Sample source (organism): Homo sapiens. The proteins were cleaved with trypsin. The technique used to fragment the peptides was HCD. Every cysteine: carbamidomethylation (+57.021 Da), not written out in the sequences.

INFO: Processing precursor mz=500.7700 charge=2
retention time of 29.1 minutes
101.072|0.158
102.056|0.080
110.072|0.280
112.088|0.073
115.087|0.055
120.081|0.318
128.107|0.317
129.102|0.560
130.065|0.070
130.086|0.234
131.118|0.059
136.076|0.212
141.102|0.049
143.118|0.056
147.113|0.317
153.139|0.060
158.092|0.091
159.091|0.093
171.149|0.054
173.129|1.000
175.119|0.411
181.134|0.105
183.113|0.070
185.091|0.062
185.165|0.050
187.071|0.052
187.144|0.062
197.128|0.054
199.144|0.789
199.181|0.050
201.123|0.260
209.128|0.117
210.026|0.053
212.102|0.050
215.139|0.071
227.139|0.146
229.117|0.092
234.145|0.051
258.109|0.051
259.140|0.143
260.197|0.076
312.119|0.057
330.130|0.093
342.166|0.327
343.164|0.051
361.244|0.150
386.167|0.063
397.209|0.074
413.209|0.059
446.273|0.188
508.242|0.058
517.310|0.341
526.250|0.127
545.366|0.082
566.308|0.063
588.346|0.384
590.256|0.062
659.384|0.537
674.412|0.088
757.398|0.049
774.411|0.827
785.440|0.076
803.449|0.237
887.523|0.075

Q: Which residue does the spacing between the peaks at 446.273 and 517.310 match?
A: A residue mass of 71.037, that of alanine (A), matches the observed gap of 71.037.

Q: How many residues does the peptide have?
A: It contains 10 residues.

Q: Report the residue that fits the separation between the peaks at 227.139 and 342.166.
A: Subtraction gives 115.027, which matches the residue mass of aspartate (D) (115.027).

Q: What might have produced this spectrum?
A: (ac)-ALDAAAGITR
Match confidence: 90%

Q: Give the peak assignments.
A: y1+ +R 175.119, y4+ +GIT 446.273, y5+ +A 517.310, y6+ +A 588.346, y7+ +A 659.384, y8+ +D 774.411, b2+ +(ac)-AL 227.139, b3+ +D 342.166, y1-NH3+ 158.092, y2-NH3+ 259.140, b2-H2O+ 209.128, a2+ 199.144, internal-DA 187.071, internal-IT-CO 187.144, internal-IT-H2O 197.128, internal-LD-CO 201.123, internal-IT 215.139, internal-LD 229.117, internal-DAA 258.109, imm. R-NH3 112.088

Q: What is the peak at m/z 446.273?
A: The ion y4+ accounts for m/z 446.273: the last 4 residues (GITR), charge 1+.

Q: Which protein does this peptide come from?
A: Receptor expression-enhancing protein 6 (REEP6, Q96HR9), residues 162 to 171.

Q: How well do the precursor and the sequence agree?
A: The calculated m/z equals 500.7747; accordingly, the error equals -9.4 ppm.